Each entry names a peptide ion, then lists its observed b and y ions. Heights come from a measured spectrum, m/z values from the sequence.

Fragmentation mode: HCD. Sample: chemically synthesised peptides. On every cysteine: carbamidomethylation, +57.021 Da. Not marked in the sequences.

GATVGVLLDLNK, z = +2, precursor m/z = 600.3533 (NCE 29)
129.066 / 2 b(2)
147.113 / 3 y(1)
230.114 / 32 b(3)
261.156 / 11 y(2)
329.182 / 5 b(4)
374.240 / 9 y(3)
386.203 / 5 b(5)
485.272 / 4 b(6)
485.800 / 2 y(9)++
489.267 / 19 y(4)
536.324 / 2 y(10)++
598.356 / 2 b(7)
602.351 / 24 y(5)
715.435 / 40 y(6)
814.503 / 16 y(7)
871.525 / 100 y(8)
970.593 / 15 y(9)
1071.641 / 3 y(10)

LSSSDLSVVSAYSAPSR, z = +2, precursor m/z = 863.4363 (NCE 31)
175.119 / 6 y(1)
201.123 / 12 b(2)
288.155 / 2 b(3)
359.204 / 25 y(3)
375.187 / 3 b(4)
430.241 / 12 y(4)
490.214 / 22 b(5)
517.273 / 20 y(5)
603.298 / 5 b(6)
680.336 / 23 y(6)
690.330 / 3 b(7)
751.373 / 24 y(7)
789.399 / 2 b(8)
838.405 / 83 y(8)
937.474 / 100 y(9)
1036.542 / 45 y(10)
1123.574 / 86 y(11)
1209.600 / 1 b(12)
1236.658 / 21 y(12)
1351.685 / 12 y(13)
1438.717 / 8 y(14)
1525.749 / 6 y(15)
1612.781 / 2 y(16)

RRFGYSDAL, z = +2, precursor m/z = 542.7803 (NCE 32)
132.102 / 6 y(1)
203.139 / 4 y(2)
384.201 / 2 b(6)++
441.714 / 100 b(7)++
477.233 / 7 b(8)++

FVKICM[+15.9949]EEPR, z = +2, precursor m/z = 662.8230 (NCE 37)
175.119 / 23 y(1)
247.144 / 10 b(2)
272.172 / 100 y(2)
375.239 / 4 b(3)
401.214 / 7 y(3)
419.165 / 4 y(6)++
488.323 / 15 b(4)
530.257 / 9 y(4)
539.755 / 21 y(8)++
589.289 / 3 y(9)++
677.292 / 8 y(5)
837.323 / 36 y(6)
950.407 / 35 y(7)
1078.502 / 18 y(8)

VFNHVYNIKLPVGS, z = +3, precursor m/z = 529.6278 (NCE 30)
106.050 / 91 y(1)
163.071 / 100 y(2)
247.144 / 16 b(2)
249.627 / 2 b(4)++
359.193 / 41 y(4)
361.187 / 4 b(3)
437.714 / 9 b(7)++
472.277 / 14 y(5)
494.256 / 4 b(8)++
498.246 / 36 b(4)
558.303 / 8 b(9)++
597.314 / 48 b(5)
600.372 / 36 y(6)
613.848 / 22 y(11)++
614.846 / 49 b(10)++
663.372 / 35 b(11)++
670.870 / 15 y(12)++
712.906 / 26 b(12)++
741.417 / 7 b(13)++
744.404 / 18 y(13)++
760.378 / 21 b(6)
827.499 / 6 y(8)
874.421 / 37 b(7)
987.505 / 48 b(8)
990.562 / 5 y(9)
1115.600 / 7 b(9)
1228.684 / 5 b(10)

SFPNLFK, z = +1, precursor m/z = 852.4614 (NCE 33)
147.113 / 5 y(1)
235.108 / 4 b(2)
294.181 / 16 y(2)
332.160 / 2 b(3)
407.265 / 19 y(3)
446.203 / 8 b(4)
521.308 / 6 y(4)
559.287 / 12 b(5)
618.361 / 100 y(5)
706.356 / 3 b(6)
765.429 / 4 y(6)

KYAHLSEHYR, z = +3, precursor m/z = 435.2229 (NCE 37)
175.119 / 56 y(1)
238.124 / 10 y(3)++
250.634 / 2 b(4)++
338.182 / 27 y(2)
363.203 / 2 b(3)
402.704 / 2 y(6)++
471.233 / 25 y(7)++
475.241 / 36 y(3)
500.262 / 16 b(4)
506.752 / 3 y(8)++
588.283 / 3 y(9)++
604.284 / 18 y(4)
691.316 / 100 y(5)
804.400 / 65 y(6)
941.459 / 11 y(7)

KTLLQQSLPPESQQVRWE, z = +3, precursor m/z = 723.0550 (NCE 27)
148.060 / 7 y(1)
334.140 / 2 y(2)
400.237 / 2 b(7)++
456.318 / 1 b(4)
490.241 / 7 y(3)
505.306 / 1 b(9)++
579.781 / 5 y(9)++
584.377 / 2 b(5)
589.309 / 6 y(4)
628.307 / 100 y(10)++
712.435 / 2 b(6)
717.368 / 9 y(5)
799.467 / 6 b(7)
845.426 / 3 y(6)
912.551 / 33 b(8)
917.513 / 3 b(16)++
932.458 / 7 y(7)
1061.501 / 4 y(8)
1158.554 / 11 y(9)
1255.607 / 7 y(10)

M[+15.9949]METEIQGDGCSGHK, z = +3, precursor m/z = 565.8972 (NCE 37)
147.113 / 31 y(1)
279.083 / 33 b(2)
284.172 / 23 y(2)
323.142 / 9 y(6)++
341.193 / 11 y(3)
408.126 / 21 b(3)
428.225 / 25 y(4)
588.256 / 8 y(5)
638.216 / 36 b(5)
645.277 / 48 y(6)
751.300 / 9 b(6)
760.304 / 23 y(7)
817.326 / 100 y(8)
945.384 / 11 y(9)

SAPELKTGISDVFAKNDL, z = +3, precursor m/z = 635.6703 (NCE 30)
132.102 / 16 y(1)
159.076 / 42 b(2)
247.129 / 7 y(2)
256.129 / 2 b(3)
354.190 / 20 y(6)++
361.172 / 9 y(3)
385.172 / 5 b(4)
403.724 / 5 y(7)++
489.267 / 46 y(4)
498.256 / 8 b(5)
504.753 / 1 y(9)++
550.285 / 1 b(11)++
560.304 / 74 y(5)
599.819 / 1 b(12)++
626.351 / 7 b(6)
704.378 / 8 y(13)++
707.372 / 100 y(6)
727.398 / 1 b(7)
760.920 / 19 y(14)++
784.420 / 5 b(8)
806.441 / 15 y(7)
825.441 / 13 y(15)++
873.967 / 33 y(16)++
887.455 / 5 b(17)++
897.504 / 5 b(9)
921.468 / 8 y(8)
1008.500 / 12 y(9)
1099.563 / 11 b(11)
1178.605 / 4 y(11)
1198.631 / 2 b(12)
1279.653 / 5 y(12)

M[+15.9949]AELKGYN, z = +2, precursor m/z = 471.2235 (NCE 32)
133.061 / 100 y(1)
219.080 / 56 b(2)
348.122 / 29 b(3)
481.241 / 62 y(4)
594.325 / 49 y(5)
646.323 / 12 b(6)
723.367 / 41 y(6)
794.404 / 24 y(7)